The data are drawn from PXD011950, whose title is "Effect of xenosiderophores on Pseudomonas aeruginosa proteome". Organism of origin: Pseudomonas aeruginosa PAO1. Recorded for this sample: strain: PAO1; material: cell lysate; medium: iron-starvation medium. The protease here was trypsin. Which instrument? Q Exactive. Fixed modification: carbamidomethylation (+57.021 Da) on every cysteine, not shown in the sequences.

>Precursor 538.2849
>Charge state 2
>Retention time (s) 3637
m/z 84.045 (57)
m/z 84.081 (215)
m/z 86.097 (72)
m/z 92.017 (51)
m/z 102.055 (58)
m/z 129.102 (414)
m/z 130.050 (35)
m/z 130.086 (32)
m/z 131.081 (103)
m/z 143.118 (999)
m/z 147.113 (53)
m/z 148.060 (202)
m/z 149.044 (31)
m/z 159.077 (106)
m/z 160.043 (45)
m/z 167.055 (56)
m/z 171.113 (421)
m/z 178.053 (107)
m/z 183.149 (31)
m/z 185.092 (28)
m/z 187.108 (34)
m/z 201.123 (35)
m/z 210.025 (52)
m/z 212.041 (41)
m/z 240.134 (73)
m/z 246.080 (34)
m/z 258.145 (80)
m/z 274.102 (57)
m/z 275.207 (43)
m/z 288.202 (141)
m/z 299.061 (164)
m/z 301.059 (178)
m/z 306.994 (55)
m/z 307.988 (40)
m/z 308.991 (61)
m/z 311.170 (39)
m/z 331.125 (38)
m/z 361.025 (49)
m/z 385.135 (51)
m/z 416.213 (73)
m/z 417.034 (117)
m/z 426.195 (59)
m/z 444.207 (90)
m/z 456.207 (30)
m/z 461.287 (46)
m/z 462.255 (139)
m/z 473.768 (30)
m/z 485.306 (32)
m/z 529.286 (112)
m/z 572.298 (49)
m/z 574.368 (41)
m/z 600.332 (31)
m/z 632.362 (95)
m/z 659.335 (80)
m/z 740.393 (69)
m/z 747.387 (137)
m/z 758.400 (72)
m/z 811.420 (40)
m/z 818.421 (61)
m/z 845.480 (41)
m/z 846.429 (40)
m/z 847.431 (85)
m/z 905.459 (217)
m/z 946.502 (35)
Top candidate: AVSADGLKSVE, 99%
Molecular formula: C45H78N12O18
Mass error: -0.4 ppm
Matched intensity: 58%
Bonds covered: 6 of 10
Order not shown by the fragments: A1-V2, G6-L7, K8-V10
Fragment matches: 143.118: a2, 171.113: b2, 905.459: y9, 84.081: immonium K-NH3, 148.060: y1, 462.255: y4, 747.387: y7, 529.286: prec-H2O++, 159.077: internal-SA, 131.081: internal-SA-CO, 632.362: y6, 444.207: b5, 258.145: b3, 416.213: a5, 240.134: b3-H2O, 86.097: immonium L/I, 818.421: y8, 426.195: b5-H2O, 102.055: immonium E, 274.102: internal-SAD, 84.045: immonium E-H2O, 311.170: b4-H2O, 331.125: internal-SADG, 130.050: y1-H2O, 187.108: internal-VS